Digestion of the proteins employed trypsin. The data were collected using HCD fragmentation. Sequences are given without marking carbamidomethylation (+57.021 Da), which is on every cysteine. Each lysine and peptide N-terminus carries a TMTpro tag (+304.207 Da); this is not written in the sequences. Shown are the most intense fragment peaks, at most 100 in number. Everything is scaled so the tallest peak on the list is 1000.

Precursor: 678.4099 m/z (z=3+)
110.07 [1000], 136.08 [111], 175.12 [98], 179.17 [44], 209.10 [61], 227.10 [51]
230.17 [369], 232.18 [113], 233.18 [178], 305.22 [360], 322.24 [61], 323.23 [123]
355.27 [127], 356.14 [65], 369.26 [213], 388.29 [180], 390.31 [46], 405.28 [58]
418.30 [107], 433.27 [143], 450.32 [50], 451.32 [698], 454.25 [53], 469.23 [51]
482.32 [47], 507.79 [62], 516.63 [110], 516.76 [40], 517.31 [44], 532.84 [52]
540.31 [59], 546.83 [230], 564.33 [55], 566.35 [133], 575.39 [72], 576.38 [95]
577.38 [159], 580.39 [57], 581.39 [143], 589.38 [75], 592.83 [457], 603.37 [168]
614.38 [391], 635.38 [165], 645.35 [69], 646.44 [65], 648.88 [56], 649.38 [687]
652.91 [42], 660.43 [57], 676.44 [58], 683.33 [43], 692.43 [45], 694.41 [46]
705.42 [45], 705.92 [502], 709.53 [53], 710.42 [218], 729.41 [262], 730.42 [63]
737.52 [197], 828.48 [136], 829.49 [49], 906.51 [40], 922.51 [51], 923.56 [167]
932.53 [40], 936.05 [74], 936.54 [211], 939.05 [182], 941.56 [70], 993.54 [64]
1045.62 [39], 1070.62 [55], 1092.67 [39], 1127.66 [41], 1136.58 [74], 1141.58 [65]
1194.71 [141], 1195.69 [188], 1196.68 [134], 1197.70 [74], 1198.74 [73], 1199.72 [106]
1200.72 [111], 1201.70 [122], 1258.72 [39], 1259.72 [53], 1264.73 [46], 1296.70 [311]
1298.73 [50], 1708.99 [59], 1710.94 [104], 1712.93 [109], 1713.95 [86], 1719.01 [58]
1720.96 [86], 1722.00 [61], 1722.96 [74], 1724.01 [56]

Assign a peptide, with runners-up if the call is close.
KPEELVDYK (confident)

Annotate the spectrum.
y1 451.32; y2 614.38; y3 729.41; y4 828.48; y5 941.56; y6 1070.62; y8 1296.70; b1 737.52; b1^2 369.26; b3^2 482.32; b4 1092.67; b4^2 546.83; b5^2 603.37; b6^2 652.91; b7^2 710.42; y5-18 923.56; a1 709.53; PEE internal 356.14; PEEL internal 469.23; PEELVD internal 683.33; Imm-Y 136.08; tag ion 305.22

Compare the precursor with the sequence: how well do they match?
m/z calculated: 678.4082. Resulting error: +2.6 ppm.

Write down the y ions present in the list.
y1, y2, y3, y4, y5, y6 and y8.

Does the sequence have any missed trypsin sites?
No, none.

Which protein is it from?
Putative nucleoside diphosphate kinase (NME2P1, O60361), residues 120 to 128; number of other genes with the same peptide: 1.